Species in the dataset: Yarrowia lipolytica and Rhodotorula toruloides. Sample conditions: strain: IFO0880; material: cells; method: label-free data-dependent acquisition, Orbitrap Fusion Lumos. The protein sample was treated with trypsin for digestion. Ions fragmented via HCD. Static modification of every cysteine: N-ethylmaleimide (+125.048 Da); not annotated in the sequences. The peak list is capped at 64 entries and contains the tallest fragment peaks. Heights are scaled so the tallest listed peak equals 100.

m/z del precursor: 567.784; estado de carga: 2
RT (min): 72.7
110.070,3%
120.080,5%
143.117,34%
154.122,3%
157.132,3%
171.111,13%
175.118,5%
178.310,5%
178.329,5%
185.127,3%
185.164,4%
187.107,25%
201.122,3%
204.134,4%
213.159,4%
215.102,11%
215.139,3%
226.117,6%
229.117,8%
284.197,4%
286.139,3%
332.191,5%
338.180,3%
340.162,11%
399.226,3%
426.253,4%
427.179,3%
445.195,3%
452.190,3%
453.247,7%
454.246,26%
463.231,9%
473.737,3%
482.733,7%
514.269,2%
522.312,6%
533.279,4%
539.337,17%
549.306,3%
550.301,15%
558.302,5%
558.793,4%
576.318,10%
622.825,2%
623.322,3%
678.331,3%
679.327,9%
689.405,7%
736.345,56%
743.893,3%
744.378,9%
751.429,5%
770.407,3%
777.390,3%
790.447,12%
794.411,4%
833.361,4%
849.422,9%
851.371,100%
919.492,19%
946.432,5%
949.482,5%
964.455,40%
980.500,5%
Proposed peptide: GLIDGLCYR
Posterior probability: 99%
Chemical formula: C50H79N13O15S
Monoisotopic mass: 1133.5539 Da
Bonds covered: 6 of 8
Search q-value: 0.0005
Neutral mass: 1133.553 Da
Peak identities: 851.371 y6, 736.345 y5, 964.455 y7, 143.117 a2, 171.111 b2, 340.162 y4++, 679.327 y4, 229.117 int(ID), 482.733 y7++, 946.432 y7-H2O, 175.118 y1, 833.361 y6-H2O, 284.197 b3, 338.180 y2, 201.122 int(ID-CO), 399.226 b4, 286.139 int(IDG)